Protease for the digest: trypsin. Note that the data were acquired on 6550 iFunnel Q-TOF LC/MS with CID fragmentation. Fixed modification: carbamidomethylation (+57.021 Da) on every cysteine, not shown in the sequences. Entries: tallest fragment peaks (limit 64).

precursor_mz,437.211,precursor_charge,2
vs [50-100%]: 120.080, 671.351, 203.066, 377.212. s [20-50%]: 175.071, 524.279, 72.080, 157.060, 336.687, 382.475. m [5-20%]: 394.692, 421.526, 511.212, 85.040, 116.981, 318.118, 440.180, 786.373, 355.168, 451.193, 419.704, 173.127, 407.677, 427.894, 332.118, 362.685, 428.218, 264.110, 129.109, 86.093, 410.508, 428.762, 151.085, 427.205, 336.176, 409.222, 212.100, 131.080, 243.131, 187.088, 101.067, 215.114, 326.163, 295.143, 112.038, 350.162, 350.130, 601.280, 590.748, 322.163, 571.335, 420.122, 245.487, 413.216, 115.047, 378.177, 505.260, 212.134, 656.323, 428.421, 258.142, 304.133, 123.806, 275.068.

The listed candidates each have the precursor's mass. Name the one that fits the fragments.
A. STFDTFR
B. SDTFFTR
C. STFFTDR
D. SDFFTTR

Candidate D. Matches (b and y ions) = 1 for A, 4 for B, 1 for C and 7 for D.

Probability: 95%
Peak assignments: 377.212 [y3] | 524.279 [y4] | 671.351 [y5] | 336.176 [y5^2] | 786.373 [y6] | 203.066 [b2] | 350.130 [b3] | 332.118 [b3-18] | 175.071 [a2] | 295.143 [int(FF)] | 511.212 [int(DFFT)] | 120.080 [imm F]